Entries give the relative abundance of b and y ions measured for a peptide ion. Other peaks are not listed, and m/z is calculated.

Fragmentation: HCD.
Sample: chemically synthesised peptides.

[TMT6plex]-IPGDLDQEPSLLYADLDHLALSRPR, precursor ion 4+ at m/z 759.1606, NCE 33
343.25; 34.01% [b1]
475.29; 8.00% [y8^2]
589.34; 8.00% [y10^2]
612.36; 36.01% [b4]
646.36; 18.99% [y17^3]
646.86; 4.00% [y11^2]
682.38; 11.00% [y12^2]
689.37; 3.00% [y18^3]
725.44; 21.00% [b5]
763.91; 41.99% [y13^2]
820.45; 28.00% [y14^2]
840.47; 25.00% [b6]
876.99; 13.00% [y15^2]
920.51; 11.00% [y16^2]
949.57; 10.00% [y8]
968.53; 9.00% [b7]
969.03; 100.00% [y17^2]
1033.56; 8.00% [y18^2]
1097.57; 23.00% [b8]

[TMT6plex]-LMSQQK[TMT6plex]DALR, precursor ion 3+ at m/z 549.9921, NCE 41
175.12; 100.00% [y1]
288.20; 9.00% [y2]
343.25; 41.99% [b1]
359.24; 93.02% [y3]
416.27; 2.00% [y5^2]
474.29; 34.01% [b2]
480.30; 4.00% [y6^2]
561.33; 18.01% [b3]
587.85; 18.99% [b6^2]
645.37; 91.02% [b7^2]
653.36; 24.00% [y9^2]
680.89; 22.00% [b8^2]
689.39; 17.00% [b4]
817.44; 12.00% [b5]
831.52; 2.00% [y5]
959.58; 2.00% [y6]
1087.64; 2.00% [y7]
1174.67; 6.00% [y8]
1305.71; 4.00% [y9]

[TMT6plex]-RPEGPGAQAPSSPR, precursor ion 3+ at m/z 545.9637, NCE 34
175.12; 13.00% [y1]
193.64; 3.00% [b1^2]
272.15; 20.00% [y5^2]
272.17; 5.00% [y2]
306.69; 27.00% [b3^2]
335.20; 11.00% [b4^2]
359.20; 5.00% [y3]
383.72; 5.00% [b5^2]
386.27; 4.00% [b1]
412.23; 8.00% [b6^2]
446.24; 12.00% [y4]
447.75; 14.00% [b7^2]
484.25; 5.00% [y10^2]
511.78; 83.01% [b8^2]
543.29; 100.00% [y5]
547.30; 64.01% [b9^2]
595.83; 3.00% [b10^2]
612.37; 3.00% [b3]
614.33; 34.01% [y6]
639.34; 18.99% [b11^2]
682.86; 21.00% [b12^2]
731.39; 4.00% [b13^2]
742.38; 18.01% [y7]
813.42; 5.00% [y8]
823.46; 3.00% [b6]
870.44; 6.00% [y9]
894.50; 5.00% [b7]
967.50; 7.00% [y10]
1022.56; 5.00% [b8]
1024.52; 9.00% [y11]
1093.60; 6.00% [b9]
1250.61; 3.00% [y13]

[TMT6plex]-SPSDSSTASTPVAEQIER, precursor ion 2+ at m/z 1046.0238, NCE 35
175.12; 46.00% [y1]
304.16; 6.00% [y2]
317.20; 100.00% [b1]
417.25; 8.00% [y3]
501.29; 8.00% [b3]
545.30; 35.01% [y4]
616.31; 99.02% [b4]
674.35; 9.00% [y5]
703.35; 14.00% [b5]
745.38; 15.00% [y6]
790.38; 13.00% [b6]
844.45; 5.00% [y7]
887.93; 5.00% [y17^2]
891.43; 16.00% [b7]
941.51; 60.99% [y8]
962.46; 23.00% [b8]
1042.55; 17.00% [y9]
1049.49; 21.00% [b9]
1129.58; 33.01% [y10]
1150.54; 32.01% [b10]
1200.62; 28.00% [y11]
1301.67; 23.00% [y12]
1346.66; 12.00% [b12]
1388.70; 20.00% [y13]
1417.70; 7.00% [b13]
1475.73; 96.00% [y14]
1546.74; 10.00% [b14]
1590.76; 9.00% [y15]
1674.80; 3.00% [b15]
1677.79; 9.00% [y16]
1774.85; 64.99% [y17]
1787.89; 1.00% [b16]
1916.93; 11.00% [b17]

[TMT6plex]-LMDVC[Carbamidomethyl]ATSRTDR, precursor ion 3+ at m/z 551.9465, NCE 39
175.12; 75.98% [y1]
290.15; 4.00% [y2]
317.67; 2.00% [y5^2]
343.25; 18.01% [b1]
368.19; 2.00% [y6^2]
391.19; 8.00% [y3]
403.71; 3.00% [y7^2]
474.29; 12.00% [b2]
483.72; 4.00% [y8^2]
533.26; 58.98% [y9^2]
589.32; 100.00% [b3]
590.77; 6.00% [y10^2]
656.29; 12.00% [y11^2]
688.39; 28.00% [b4]
740.36; 30.00% [b11^2]
848.42; 7.00% [b5]
919.46; 3.00% [b6]

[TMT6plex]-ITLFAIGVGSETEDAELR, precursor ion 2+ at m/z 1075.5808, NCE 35
175.12; 37.99% [y1]
288.20; 58.01% [y2]
343.25; 73.00% [b1]
417.25; 3.00% [y3]
444.30; 71.00% [b2]
488.28; 100.00% [y4]
557.39; 68.99% [b3]
603.31; 18.99% [y5]
704.45; 75.98% [b4]
732.35; 4.00% [y6]
775.49; 89.99% [b5]
833.40; 18.99% [y7]
888.58; 41.99% [b6]
945.60; 31.01% [b7]
1044.67; 18.99% [b8]
1049.47; 9.00% [y9]
1101.69; 6.00% [b9]
1106.50; 31.01% [y10]
1205.56; 12.00% [y11]
1262.59; 68.02% [y12]
1317.76; 3.00% [b11]
1375.67; 34.01% [y13]
1418.81; 3.00% [b12]
1446.71; 38.99% [y14]
1593.78; 30.00% [y15]
1662.88; 6.00% [b14]
1706.86; 15.00% [y16]
1807.91; 26.00% [y17]
1862.96; 3.00% [b16]
1976.04; 6.00% [b17]

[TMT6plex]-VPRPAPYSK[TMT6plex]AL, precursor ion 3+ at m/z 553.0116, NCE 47
132.10; 3.00% [y1]
203.14; 2.00% [y2]
291.70; 15.00% [b3^2]
329.24; 100.00% [b1]
340.23; 3.00% [b4^2]
375.74; 3.00% [b5^2]
424.27; 3.00% [b6^2]
454.28; 4.00% [y6^2]
505.80; 1.00% [b7^2]
549.32; 2.00% [b8^2]
560.40; 7.00% [y3]
582.39; 2.00% [b3]
647.43; 13.00% [y4]
664.90; 4.00% [y10^2]
810.49; 6.00% [y5]
907.55; 11.00% [y6]
978.58; 1.00% [y7]
1075.63; 4.00% [y8]
1097.63; 2.00% [b8]
1328.79; 1.00% [y10]

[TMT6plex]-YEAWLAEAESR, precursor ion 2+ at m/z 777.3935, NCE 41
175.12; 68.99% [y1]
262.15; 100.00% [y2]
391.19; 6.00% [y3]
393.23; 46.00% [b1]
462.23; 50.00% [y4]
522.28; 91.02% [b2]
591.27; 9.00% [y5]
593.31; 95.02% [b3]
662.31; 17.00% [y6]
775.39; 16.00% [y7]
779.39; 87.99% [b4]
892.48; 37.01% [b5]
961.47; 12.00% [y8]
963.51; 22.00% [b6]
1032.51; 20.00% [y9]
1092.56; 10.00% [b7]
1161.55; 12.00% [y10]

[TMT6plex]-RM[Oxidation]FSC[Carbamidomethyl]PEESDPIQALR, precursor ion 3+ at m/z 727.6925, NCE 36
175.12; 18.99% [y1]
193.64; 3.00% [b1^2]
288.20; 3.00% [y2]
349.22; 5.00% [y6^2]
359.24; 5.00% [y3]
384.21; 1.00% [b4^2]
386.27; 2.00% [b1]
464.22; 3.00% [b5^2]
487.30; 10.00% [y4]
577.27; 4.00% [b7^2]
600.38; 5.00% [y5]
627.82; 3.00% [y11^2]
641.79; 3.00% [b8^2]
697.44; 100.00% [y6]
742.82; 14.00% [b10^2]
791.35; 2.00% [b11^2]
812.46; 6.00% [y7]
847.89; 1.00% [b12^2]
899.49; 14.00% [y8]
1028.54; 12.00% [y9]
1157.58; 5.00% [y10]
1254.63; 10.00% [y11]

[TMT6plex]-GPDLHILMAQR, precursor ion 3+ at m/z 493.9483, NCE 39
175.12; 15.00% [y1]
287.19; 5.00% [b1]
303.18; 2.00% [y2]
374.21; 7.00% [y3]
375.21; 29.00% [b5^2]
384.24; 1.00% [b2]
431.75; 5.00% [b6^2]
434.74; 5.00% [y7^2]
488.29; 2.00% [b7^2]
499.27; 100.00% [b3]
505.26; 23.00% [y4]
612.36; 75.98% [b4]
618.34; 58.98% [y5]
731.42; 37.99% [y6]
749.41; 7.00% [b5]
868.48; 4.00% [y7]

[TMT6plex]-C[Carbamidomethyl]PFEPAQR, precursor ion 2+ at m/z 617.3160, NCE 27
175.12; 34.01% [y1]
303.18; 2.00% [y2]
390.20; 100.00% [b1]
422.72; 2.00% [y7^2]
471.27; 91.02% [y4]
600.31; 2.00% [y5]
634.32; 7.00% [b3]
747.38; 1.00% [y6]
763.36; 64.99% [b4]
844.43; 43.99% [y7]
931.45; 6.00% [b6]
1059.51; 9.00% [b7]